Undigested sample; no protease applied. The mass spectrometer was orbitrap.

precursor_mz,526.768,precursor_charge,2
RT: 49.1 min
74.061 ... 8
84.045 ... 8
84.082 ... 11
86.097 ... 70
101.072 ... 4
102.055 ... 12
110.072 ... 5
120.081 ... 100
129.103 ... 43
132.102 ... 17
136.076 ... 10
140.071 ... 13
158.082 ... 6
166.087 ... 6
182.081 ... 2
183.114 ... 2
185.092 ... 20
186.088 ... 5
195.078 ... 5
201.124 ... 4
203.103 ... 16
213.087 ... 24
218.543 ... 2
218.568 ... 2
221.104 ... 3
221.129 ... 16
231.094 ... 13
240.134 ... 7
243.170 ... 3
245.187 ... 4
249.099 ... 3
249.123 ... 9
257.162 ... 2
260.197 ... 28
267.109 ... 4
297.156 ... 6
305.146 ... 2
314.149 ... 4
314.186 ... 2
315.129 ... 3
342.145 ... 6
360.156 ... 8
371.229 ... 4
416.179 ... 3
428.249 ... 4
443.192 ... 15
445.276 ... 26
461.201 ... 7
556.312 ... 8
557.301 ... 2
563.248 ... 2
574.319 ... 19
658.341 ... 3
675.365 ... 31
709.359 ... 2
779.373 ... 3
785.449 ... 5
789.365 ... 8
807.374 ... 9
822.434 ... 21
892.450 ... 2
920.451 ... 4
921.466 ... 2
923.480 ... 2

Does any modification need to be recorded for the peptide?
No, none.

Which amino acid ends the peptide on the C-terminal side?
The residue is leucine or isoleucine (L/I).

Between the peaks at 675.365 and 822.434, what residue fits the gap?
The spacing comes out at 147.069. That corresponds to phenylalanine (F), residue mass 147.068.

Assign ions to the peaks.
132.10 is y1, 260.20 is y2, 445.28 is y4, 574.32 is y5, 675.37 is y6, 822.43 is y7, 923.48 is y8, 231.09 is b2, 243.17 is y2-17, 371.23 is y3-17, 428.25 is y4-17, 556.31 is y5-18, 658.34 is y6-17, 213.09 is b2-18, 360.16 is b3-18, 461.20 is b4-18, 102.06 is a1, 203.10 is a2, 186.09 is internal-GQ, 221.13 is internal-TF-28, 249.12 is internal-TF, 257.16 is internal-QK, 315.13 is internal-EGQ, 416.18 is internal-TEGQ, 74.06 is imm. T, 84.05 is imm. E-18, 84.08 is imm. K-17, 86.10 is imm. L/I, 101.07 is imm. Q, 120.08 is imm. F

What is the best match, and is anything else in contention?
{"ETFTEGQKL": "almost certain"}

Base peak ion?
m/z 120.081: imm. F, the immonium ion of phenylalanine.